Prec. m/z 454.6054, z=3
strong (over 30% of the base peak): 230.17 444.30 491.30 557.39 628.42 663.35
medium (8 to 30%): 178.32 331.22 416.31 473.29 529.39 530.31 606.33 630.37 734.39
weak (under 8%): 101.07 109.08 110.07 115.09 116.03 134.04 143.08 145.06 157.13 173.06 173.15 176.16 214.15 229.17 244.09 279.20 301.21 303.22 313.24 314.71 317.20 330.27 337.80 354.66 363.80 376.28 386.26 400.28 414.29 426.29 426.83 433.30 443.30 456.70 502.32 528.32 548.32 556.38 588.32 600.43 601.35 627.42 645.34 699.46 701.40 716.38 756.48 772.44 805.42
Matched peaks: 115.09: int AA-CO, 116.03: y1-H2O, 134.04: y1, 143.08: int AA, 145.06: int GD-CO, 173.06: int GD, 230.17: intact tag, 244.09: int AGD, 303.22: a1, 331.22: b1, 416.31: a2, 426.29: b2-H2O, 444.30: b2, 473.29: y2-H2O, 491.30: y2, 529.39: a3, 530.31: int GDK(tmt), 557.39: b3, 588.32: y3-H2O, 600.43: a4, 601.35: int AGDK(tmt), 606.33: y3, 628.42: b4, 645.34: y4-H2O, 663.35: y4, 699.46: b5, 716.38: y5-H2O, 734.39: y5, 756.48: b6, 805.42: y6
Proposed peptide: (tmt)-TLLAAGDK(tmt)D
Estimated probability: 99%
Mods: a TMT 6/10/11-plex tag on the N-terminus and a TMT 6/10/11-plex tag on K8 | Bonds covered: 8 of 8 | Termini: one end was not made by the enzyme | Residues whose order the peaks leave open: none

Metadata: Organism(s): Mus musculus. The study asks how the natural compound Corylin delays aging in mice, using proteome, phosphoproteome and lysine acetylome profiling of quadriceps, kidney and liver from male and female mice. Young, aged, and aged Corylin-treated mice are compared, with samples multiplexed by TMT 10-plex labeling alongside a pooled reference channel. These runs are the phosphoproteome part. Enzyme: trypsin. The instrument in this experiment was Orbitrap Fusion Lumos.